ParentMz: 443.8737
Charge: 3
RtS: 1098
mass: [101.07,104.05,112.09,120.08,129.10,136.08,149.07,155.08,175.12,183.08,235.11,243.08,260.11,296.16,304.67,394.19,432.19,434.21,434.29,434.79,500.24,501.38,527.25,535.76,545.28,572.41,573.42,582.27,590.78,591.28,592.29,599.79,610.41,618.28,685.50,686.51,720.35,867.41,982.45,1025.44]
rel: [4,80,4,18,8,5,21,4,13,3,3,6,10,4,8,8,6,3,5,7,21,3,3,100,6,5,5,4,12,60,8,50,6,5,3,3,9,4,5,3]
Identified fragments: y8^2+ (535.76), immonium M (104.05), y9-NH3^2+ (591.28), y9^2+ (599.79), y7^2+ (500.24), immonium F (120.08), y1 (175.12), y9-H2O^2+ (590.78), b2 (260.11), y5-NH3 (720.35), y4^2+ (304.67), b2-NH3 (243.08), immonium Y (136.08), y7-NH3 (982.45), immonium Q (101.07), y6-NH3 (867.41), immonium R-NH3 (112.09), y6-NH3^2+ (434.21), y8-NH3^2+ (527.25)
Peptide call: MQADFENYRR
Estimated confidence: 0.99
Mods: none
Elemental formula: C56H84N18O18S
Monoisotopic mass: 1328.5932 Da
Precursor error: +4.6 ppm
Share of listed intensity explained: 78%
Cleavages seen: 5 of 9
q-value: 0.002
Precursor neutral mass: 1328.599 Da
Order taken from the database: D4-E6, N7-R9

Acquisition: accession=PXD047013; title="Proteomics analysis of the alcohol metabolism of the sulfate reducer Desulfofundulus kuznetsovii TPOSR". The sample was taken from Desulfofundulus sp. TPOSR. Sample details: strain: TPOSR (DSM 110707); genome: GCF_011393055.1; material: cells; treatment: lactate (20 mM) as electron donor; time: mid-exponential phase. The sample was digested using trypsin. Mass spectrometer: Orbitrap Exploris 480. Fragmentation method: HCD.